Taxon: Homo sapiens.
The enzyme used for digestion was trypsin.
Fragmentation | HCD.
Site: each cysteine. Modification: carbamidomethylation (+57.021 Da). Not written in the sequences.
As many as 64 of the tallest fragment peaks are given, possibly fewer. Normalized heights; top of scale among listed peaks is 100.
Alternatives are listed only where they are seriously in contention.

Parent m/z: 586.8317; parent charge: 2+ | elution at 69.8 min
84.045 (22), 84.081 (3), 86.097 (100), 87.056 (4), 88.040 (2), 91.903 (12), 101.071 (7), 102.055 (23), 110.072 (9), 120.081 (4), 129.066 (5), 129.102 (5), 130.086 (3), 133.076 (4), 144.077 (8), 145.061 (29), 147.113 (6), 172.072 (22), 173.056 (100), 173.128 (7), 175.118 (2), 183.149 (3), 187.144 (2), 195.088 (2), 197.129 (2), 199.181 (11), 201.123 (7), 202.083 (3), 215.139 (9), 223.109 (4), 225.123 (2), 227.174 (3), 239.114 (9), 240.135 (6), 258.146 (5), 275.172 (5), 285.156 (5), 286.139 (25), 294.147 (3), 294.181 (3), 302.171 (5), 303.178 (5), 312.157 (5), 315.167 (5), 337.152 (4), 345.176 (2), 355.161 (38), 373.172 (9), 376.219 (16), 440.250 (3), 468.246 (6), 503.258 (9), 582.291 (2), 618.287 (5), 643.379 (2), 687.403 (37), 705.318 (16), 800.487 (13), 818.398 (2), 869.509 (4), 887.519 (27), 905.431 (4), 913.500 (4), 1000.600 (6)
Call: [+43.0058]-ELSLTPITGAK
Reliability: confident
Lower-ranked matches: none found
Modified residues: carbamylation on the N-terminus; Elemental formula: C51H89N13O18; Calculated monoisotopic mass: 1171.6449 Da; Precursor error: +3.4 ppm; Bonds covered: 7 of 10; Protein: Protein Wiz (WIZ, O95785); Observed mass: 1171.649 Da
Peak labels:
173.056	b1
86.097	imm L/I
355.161	b3-H2O
687.403	y7
145.061	a1
887.519	y9
286.139	b2
102.055	imm E
84.045	imm E-H2O
376.219	y4
800.487	y8
373.172	b3
215.139	internal-LT
201.123	y2-NH3
101.071	internal-GA-CO
1000.600	y10
468.246	b4-H2O
147.113	y1
129.102	y1-H2O
275.172	y3
302.171	internal-SLT
129.066	internal-GA
258.146	a2
869.509	y9-H2O
440.250	internal-PITGA
84.081	imm K-NH3
130.086	y1-NH3
197.129	internal-LT-H2O
187.144	internal-LT-CO
345.176	a3